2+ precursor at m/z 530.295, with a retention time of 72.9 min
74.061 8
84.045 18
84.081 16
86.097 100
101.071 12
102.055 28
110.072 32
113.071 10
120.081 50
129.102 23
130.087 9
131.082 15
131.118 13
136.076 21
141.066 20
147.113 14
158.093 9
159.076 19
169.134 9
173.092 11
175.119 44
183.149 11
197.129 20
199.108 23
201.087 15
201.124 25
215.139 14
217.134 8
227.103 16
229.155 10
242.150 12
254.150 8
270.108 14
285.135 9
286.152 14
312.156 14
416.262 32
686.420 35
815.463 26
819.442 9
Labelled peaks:
| m/z | ion |
|---|---|
| 229.155 | y2 +PL |
| 686.420 | y6 |
| 815.463 | y7 +E |
| 217.134 | a2 |
| 74.061 | imm(T) |
| 84.045 | imm(E-H2O) |
| 86.097 | imm(L/I) |
| 102.055 | imm(E) |
| 120.081 | imm(F) |
Possible sequences:
* FPESTLRPL [low, 60%]
* none of these [low, 40%]
Neutral mass: 1058.575 Da

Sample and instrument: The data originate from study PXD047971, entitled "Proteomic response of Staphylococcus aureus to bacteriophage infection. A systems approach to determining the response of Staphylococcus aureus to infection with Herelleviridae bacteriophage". The sample under study is from Staphylococcus aureus. Sample conditions: strain: SA191REV (sequence type 239); material: cells; medium: LB. Proteolysis: trypsin. Acquired on Q Exactive HF.